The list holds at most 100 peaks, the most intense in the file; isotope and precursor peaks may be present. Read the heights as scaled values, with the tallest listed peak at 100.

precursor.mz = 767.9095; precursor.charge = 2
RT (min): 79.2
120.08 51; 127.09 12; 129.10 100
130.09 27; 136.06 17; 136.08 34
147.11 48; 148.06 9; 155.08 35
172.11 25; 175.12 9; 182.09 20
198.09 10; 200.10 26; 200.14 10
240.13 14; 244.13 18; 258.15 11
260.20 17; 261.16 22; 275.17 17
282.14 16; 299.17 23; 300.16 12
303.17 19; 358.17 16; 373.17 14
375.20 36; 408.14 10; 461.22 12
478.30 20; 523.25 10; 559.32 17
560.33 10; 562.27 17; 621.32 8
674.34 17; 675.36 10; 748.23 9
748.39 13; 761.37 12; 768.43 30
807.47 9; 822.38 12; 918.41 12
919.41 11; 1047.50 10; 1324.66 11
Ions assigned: 147.11: y1+ +K, 261.16: y2+ +N, 375.20: y3+ +N, 559.32: y5+ +AI, 674.34: y6+ +D, 258.15: b2+ +KE, 373.17: b3+ +D, 748.39: b6+ +YLV, 129.10: y1-H2O+, 130.09: y1-NH3+, 244.13: y2-NH3+, 358.17: y3-NH3+, 240.13: b2-H2O+, 299.17: int(AIN), 300.16: int(LDA), 408.14: int(EDY), 136.08: imm. Y, 560.33: y5+ isotope
Proposed sequence: KEDYLVLDAINNK, probability 0.99
Modified residues: none
Chemical formula: C68H111N17O23
Calculated monoisotopic mass: 1533.8039 Da
Explained intensity: 48%
Cleavages seen: 8 of 12
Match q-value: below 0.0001
Taxon: Proteus mirabilis
Observed mass: 1533.804 Da
Residues whose order the peaks leave open: K1-E2, Y4-V6, A9-I10

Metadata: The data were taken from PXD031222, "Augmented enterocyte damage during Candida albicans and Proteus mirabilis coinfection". Organisms in this study: Candida albicans and Proteus mirabilis HI4320. Recorded for this sample: strain: HI4320; medium: KBM cell culture medium; treatment: none (unconditioned medium); time: 5 h. The digestion used trypsin. Note that the instrument was Q Exactive HF.